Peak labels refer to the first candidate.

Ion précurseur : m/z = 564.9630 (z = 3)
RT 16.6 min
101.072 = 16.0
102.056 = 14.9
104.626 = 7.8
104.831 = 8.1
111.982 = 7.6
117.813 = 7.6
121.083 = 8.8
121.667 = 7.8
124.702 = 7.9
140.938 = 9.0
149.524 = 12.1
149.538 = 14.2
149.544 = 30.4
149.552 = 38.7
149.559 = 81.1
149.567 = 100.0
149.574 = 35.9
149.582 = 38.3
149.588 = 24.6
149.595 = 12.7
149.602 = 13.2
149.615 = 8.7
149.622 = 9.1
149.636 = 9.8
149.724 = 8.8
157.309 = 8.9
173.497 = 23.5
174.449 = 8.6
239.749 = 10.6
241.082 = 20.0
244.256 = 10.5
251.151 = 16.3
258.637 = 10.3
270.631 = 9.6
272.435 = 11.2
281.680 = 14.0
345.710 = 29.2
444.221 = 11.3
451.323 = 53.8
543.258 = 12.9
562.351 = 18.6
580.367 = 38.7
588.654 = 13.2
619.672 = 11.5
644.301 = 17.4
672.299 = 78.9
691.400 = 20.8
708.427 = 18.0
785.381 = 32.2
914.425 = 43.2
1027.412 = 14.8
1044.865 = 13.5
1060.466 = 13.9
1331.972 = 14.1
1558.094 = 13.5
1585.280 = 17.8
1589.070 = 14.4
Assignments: 451.323 is y_1 +K(tmtpro), 580.367 is y_2 +E, 708.427 is y_3 +Q, 543.258 is b_4, 672.299 is b_5 +E, 785.381 is b_6 +I, 914.425 is b_7 +E, 562.351 is y_2-H2O, 281.680 is y_2-H2O(2+), 691.400 is y_3-NH3, 345.710 is y_3-H2O(2+), 101.072 is a_1, 644.301 is a_5, 102.056 is immonium E
ID: QREEEIEAQEK(tmtpro) (0.99)
Chemical formula: C64[13C]7H118N18[15N]2O27; Calculated monoisotopic mass: 1691.8651 Da; Precursor mass error: +1.2 ppm; Backbone bonds with an ion: 7 of 10; Measured neutral mass: 1691.867 Da; Residues whose order the peaks leave open: Q1-E4

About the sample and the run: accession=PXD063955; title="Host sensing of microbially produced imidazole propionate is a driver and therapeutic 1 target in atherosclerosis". Sampled organism(s): Mus musculus. Enzymatic digestion was performed using trypsin. Data were collected with HCD fragmentation on Orbitrap Fusion.